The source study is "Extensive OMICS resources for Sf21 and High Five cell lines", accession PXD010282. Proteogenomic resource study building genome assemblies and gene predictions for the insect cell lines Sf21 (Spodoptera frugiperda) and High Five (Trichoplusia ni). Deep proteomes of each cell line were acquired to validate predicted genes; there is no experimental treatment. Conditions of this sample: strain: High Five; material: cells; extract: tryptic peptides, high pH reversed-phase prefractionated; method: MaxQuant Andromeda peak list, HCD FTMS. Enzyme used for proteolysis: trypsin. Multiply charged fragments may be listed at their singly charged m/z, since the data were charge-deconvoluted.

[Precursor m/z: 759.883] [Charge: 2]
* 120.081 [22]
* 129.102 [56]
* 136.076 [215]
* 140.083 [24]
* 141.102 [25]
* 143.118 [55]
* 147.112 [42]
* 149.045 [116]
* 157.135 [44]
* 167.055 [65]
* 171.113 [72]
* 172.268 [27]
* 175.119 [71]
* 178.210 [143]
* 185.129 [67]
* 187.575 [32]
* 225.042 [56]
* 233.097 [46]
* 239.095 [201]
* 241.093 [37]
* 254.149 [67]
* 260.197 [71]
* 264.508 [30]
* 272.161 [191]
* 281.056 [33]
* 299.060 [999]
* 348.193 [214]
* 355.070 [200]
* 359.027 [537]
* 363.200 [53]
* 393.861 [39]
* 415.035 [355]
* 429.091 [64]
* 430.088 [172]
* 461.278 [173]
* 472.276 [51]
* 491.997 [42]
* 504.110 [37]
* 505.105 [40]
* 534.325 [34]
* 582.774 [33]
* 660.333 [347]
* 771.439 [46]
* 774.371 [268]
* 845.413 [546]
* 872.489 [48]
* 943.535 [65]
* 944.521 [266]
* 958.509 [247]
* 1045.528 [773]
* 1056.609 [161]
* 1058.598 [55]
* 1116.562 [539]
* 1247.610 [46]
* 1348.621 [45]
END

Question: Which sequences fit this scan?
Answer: {"GITMASLANPAETSR": 0.99}

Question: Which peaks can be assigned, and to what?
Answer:
ion	m/z
y10	1045.528
y8	845.413
y11	1116.562
y6	660.333
y7	774.371
y9	958.509
b3	272.161
b2	171.113
y1	175.119
b3-H2O	254.149
a2	143.118
y3	363.200
y12	1247.610

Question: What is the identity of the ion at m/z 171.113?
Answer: That's b2 at m/z 171.113, in other words the first 2 residues (GI), charge 1+.

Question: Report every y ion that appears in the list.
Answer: y1, y3, y6, y7, y8, y9, y10, y11 and y12.

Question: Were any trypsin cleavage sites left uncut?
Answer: No missed sites.